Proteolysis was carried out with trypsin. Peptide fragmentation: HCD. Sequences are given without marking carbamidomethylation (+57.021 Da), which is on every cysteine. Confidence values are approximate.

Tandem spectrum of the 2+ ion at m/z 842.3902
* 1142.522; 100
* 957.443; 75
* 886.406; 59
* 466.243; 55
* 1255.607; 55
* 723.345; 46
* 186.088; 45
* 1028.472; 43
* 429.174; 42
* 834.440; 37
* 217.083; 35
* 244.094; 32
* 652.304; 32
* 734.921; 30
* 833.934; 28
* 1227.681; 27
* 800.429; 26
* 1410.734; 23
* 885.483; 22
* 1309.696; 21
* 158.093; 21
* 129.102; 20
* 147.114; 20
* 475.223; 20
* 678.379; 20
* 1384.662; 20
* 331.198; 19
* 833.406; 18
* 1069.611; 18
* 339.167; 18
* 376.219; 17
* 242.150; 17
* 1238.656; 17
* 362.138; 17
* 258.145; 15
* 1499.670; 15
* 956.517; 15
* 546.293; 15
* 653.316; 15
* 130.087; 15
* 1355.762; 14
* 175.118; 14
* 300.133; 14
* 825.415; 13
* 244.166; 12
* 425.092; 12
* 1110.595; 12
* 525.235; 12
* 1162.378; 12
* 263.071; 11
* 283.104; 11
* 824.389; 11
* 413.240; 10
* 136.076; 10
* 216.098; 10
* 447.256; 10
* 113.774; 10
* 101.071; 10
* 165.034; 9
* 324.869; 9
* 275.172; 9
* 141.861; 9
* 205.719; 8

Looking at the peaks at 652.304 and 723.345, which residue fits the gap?
Delta = 71.041; match: alanine (A) (residue mass 71.037).

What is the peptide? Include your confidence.
NANELNAAYAADGYAR - 99%

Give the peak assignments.
175.12 -> y1, 466.24 -> y4, 652.30 -> y6, 723.35 -> y7, 886.41 -> y8, 957.44 -> y9, 1028.47 -> y10, 1142.52 -> y11, 1255.61 -> y12, 1384.66 -> y13, 186.09 -> b2, 300.13 -> b3, 429.17 -> b4, 283.10 -> b3-NH3, 525.24 -> b5-NH3, 158.09 -> a2, 216.10 -> int NE-CO, 244.09 -> int NE, 136.08 -> Imm-Y

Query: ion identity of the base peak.
Peak at m/z 1142.522, assigned y11: the last 11 residues (NAAYAADGYAR), charge 1+.

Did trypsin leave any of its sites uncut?
No.